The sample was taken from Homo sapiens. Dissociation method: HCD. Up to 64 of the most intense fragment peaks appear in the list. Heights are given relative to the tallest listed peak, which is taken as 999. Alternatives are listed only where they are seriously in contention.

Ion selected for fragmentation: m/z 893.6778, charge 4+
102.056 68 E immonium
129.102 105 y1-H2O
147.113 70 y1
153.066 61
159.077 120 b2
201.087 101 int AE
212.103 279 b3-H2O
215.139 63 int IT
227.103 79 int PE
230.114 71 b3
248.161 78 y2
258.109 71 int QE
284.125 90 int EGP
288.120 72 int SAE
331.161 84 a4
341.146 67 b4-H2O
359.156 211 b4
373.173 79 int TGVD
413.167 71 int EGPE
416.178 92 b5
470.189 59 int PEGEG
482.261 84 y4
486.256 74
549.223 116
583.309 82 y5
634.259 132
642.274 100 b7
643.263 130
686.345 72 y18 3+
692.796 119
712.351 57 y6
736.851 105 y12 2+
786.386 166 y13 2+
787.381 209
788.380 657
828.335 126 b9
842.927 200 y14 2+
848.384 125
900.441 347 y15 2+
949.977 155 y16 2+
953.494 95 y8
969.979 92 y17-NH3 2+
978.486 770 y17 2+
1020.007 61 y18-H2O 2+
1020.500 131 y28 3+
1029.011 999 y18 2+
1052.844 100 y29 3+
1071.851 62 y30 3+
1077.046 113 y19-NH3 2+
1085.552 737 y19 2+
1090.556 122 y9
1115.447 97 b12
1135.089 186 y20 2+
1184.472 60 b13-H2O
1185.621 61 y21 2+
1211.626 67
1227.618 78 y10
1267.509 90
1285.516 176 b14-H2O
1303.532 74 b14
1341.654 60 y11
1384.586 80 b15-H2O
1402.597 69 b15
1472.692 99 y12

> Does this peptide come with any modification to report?
Modifications to report: none.

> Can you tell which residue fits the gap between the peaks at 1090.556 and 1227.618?
Taking the difference yields 137.062, in agreement with histidine (H), residue mass 137.059.

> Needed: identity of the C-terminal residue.
That is lysine (K).

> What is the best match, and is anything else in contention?
1. ASAEGPEGEGTESTVITGVDIVMNHHLQETSFTK (confidence 0.99)

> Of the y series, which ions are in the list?
y1, y2, y4, y5, y6, y8, y9, y10, y11, y12, y13, y14, y15, y16, y17, y18, y19, y20, y21, y28, y29 and y30.

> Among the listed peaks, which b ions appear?
b2, b3, b4, b5, b7, b9, b12, b14 and b15.

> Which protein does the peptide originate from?
Translationally-controlled tumor protein (TPT1, P13693), residues 52 to 85.

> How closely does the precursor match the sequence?
The theoretical value, m/z 893.6769, yields a relative error of +1.0 ppm.